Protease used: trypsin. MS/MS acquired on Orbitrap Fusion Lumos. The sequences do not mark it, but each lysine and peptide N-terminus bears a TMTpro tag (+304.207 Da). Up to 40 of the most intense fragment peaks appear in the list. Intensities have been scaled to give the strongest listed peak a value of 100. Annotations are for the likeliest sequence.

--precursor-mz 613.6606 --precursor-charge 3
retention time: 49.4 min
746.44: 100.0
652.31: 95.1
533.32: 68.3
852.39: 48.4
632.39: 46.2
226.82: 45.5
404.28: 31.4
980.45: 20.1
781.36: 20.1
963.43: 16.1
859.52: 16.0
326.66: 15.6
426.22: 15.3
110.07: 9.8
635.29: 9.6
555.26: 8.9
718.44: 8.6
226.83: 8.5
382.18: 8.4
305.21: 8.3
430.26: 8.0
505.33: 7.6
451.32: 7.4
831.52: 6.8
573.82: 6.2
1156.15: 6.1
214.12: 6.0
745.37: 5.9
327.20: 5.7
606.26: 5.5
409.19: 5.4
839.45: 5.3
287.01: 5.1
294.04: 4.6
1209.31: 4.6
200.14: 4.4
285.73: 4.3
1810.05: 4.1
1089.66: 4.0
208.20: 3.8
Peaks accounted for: b4 = 746.44 | y5 = 652.31 | b2 = 533.32 | y7 = 852.39 | b3 = 632.39 | b1 = 404.28 | y8 = 980.45 | y6 = 781.36 | y8-NH3 = 963.43 | b5 = 859.52 | y5 2+ = 326.66 | y3 = 426.22 | Imm-H = 110.07 | y5-NH3 = 635.29 | y4 = 555.26 | a4 = 718.44 | y6-H2O 2+ = 382.18 | cleaved tag = 305.21 | a2 = 505.33 | a5 = 831.52 | internal-VN = 214.12 | internal-VNL = 327.20 | y3-NH3 = 409.19
Likeliest peptide: VEVNLQAEPEHNR
Match probability: 0.99
Precursor mass error: -0.4 ppm | Share of listed intensity explained: 81% | Cleavages seen: 10 of 12 | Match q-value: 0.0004 | Neutral mass: 1837.960 Da